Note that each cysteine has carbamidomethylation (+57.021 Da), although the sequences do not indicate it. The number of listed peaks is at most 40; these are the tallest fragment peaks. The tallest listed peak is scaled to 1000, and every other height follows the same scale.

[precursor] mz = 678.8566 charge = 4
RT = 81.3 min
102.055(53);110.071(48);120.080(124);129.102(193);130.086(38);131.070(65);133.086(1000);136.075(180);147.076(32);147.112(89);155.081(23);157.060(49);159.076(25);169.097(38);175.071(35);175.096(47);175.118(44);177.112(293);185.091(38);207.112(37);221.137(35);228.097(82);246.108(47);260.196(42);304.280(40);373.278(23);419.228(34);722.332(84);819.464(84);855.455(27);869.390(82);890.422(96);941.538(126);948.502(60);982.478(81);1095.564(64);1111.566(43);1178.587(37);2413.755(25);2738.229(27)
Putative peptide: SKVYEDPALSAIFLHNNYNYILK - very likely
PTMs: none | Elemental formula: C127H190N30O36 | Calculated mass: 2711.3959 Da | Precursor mass error: +0.5 ppm | Explained intensity: 30% | Cleavages seen: 7 of 22 | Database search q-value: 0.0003 | From protein: Exocyst complex component 7 (EXOC7, Q9UPT5)
Fragment assignments: [(102.06, "Imm-E"), (110.07, "Imm-H"), (120.08, "Imm-F"), (129.10, "y1-H2O"), (130.09, "y1-NH3"), (136.08, "Imm-Y"), (147.11, "y1"), (260.20, "y2"), (373.28, "y3"), (419.23, "int SAIF"), (722.33, "b6"), (855.46, "y14++"), (890.42, "b8"), (1178.59, "y9")]

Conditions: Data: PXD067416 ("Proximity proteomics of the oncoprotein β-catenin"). Organism of origin: Homo sapiens. Sample details: strain: HEK293T; material: cells, streptavidin pull-down of biotinylated proteins; treatment: biotin; dose: 500 µM biotin; time: 3 h biotin labelling; medium: DMEM with 10% fetal bovine serum. Protein cleavage by trypsin. Run on LTQ Orbitrap Velos, fragmented with HCD.